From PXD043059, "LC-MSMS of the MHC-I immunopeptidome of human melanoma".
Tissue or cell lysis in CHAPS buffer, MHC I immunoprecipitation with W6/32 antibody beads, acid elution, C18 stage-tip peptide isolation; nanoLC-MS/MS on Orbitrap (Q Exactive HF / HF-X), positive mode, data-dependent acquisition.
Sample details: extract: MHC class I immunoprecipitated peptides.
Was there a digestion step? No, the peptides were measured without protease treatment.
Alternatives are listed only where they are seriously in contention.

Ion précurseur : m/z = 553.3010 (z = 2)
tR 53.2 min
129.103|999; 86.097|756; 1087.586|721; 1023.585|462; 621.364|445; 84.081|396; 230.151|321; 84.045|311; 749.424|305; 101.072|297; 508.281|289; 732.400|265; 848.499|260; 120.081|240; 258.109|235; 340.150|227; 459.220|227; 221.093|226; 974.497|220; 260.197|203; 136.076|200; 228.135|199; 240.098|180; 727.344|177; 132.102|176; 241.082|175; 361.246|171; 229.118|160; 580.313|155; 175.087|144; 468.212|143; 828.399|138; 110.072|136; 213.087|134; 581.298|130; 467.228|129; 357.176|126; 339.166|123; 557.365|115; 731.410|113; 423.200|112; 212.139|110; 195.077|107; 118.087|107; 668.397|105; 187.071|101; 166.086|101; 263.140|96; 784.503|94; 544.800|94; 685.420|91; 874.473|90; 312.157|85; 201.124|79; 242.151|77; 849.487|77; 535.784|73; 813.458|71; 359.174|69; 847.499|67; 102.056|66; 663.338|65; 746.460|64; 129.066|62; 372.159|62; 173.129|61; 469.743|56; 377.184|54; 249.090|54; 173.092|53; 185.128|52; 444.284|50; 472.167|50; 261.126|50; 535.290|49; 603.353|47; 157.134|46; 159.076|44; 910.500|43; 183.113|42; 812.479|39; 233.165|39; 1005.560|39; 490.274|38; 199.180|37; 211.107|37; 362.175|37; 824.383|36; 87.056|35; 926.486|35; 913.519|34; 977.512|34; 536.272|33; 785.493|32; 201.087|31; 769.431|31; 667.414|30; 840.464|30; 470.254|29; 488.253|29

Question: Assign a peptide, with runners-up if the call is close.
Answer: QEVQLM(+15.99)TKI, 99%

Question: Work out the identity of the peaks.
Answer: 84.045 -> immonium E-H2O; 84.081 -> immonium K-NH3; 86.097 -> immonium L/I; 101.072 -> a1; 102.056 -> immonium E; 132.102 -> y1; 240.098 -> b2-H2O; 241.082 -> b2-NH3; 258.109 -> b2; 260.197 -> y2; 339.166 -> b3-H2O; 340.150 -> b3-NH3; 357.176 -> b3; 359.174 -> int M(+15.99)TK-H2O; 361.246 -> y3; 362.175 -> int LM(+15.99)T; 377.184 -> int M(+15.99)TK; 444.284 -> y4-CH4SO; 467.228 -> b4-H2O; 468.212 -> b4-NH3; 488.253 -> int VQLM(+15.99); 490.274 -> y4-H2O; 508.281 -> y4; 557.365 -> y5-CH4SO; 580.313 -> b5-H2O; 581.298 -> b5-NH3; 603.353 -> y5-H2O; 621.364 -> y5; 727.344 -> b6-H2O; 731.410 -> y6-H2O; 732.400 -> y6-NH3; 749.424 -> y6; 828.399 -> b7-H2O; 848.499 -> y7; 910.500 -> b8-CH4SO; 974.497 -> b8

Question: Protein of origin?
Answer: Centromere protein F (CENPF, P49454), residues 1814 to 1822.